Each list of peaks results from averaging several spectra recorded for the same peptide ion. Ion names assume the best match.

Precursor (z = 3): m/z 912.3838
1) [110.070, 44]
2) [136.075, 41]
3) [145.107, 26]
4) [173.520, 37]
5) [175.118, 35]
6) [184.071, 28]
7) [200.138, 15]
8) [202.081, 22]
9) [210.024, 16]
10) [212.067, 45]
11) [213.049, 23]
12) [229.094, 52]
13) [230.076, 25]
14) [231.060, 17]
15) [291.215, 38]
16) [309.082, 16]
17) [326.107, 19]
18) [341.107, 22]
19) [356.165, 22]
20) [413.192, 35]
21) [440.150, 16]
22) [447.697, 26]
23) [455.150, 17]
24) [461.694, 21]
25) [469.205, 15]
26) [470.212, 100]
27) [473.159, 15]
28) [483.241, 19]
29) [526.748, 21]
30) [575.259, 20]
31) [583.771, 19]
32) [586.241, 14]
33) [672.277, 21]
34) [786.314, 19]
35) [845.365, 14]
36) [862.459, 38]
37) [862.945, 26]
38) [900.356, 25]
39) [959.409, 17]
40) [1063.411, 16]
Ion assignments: 175.118 = y_1 +R, 672.277 = y_5, 786.314 = y_6 +N, 900.356 = y_7 +N, 1063.411 = y_8 +Y, 483.241 = b_3 +[iTRAQ4plex]-NSH, 356.165 = b_5(2+) +NN, 413.192 = b_6(2+) +N, 470.212 = b_7(2+) +N, 526.748 = b_8(2+) +I, 583.771 = b_9(2+) +N, 461.694 = b_7-NH3(2+), 575.259 = b_9-NH3(2+), 184.071 = internal NS-H2O, 202.081 = internal NS, 229.094 = internal NN, 230.076 = internal ND, 110.070 = imm. H, 136.075 = imm. Y, 145.107 = whole tag
ID: [iTRAQ4plex]-NSHNNNNINYNNDYNNSYC[Carbamidomethyl]SR [99%]
Calculated monoisotopic mass: 2734.1297 Da | Backbone bonds with an ion: 11 of 20 | Residues the ladder does not order: N1-H3, Y10-D13, S17-S20

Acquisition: Organism(s): Plasmodium falciparum. Fragmentation used: HCD.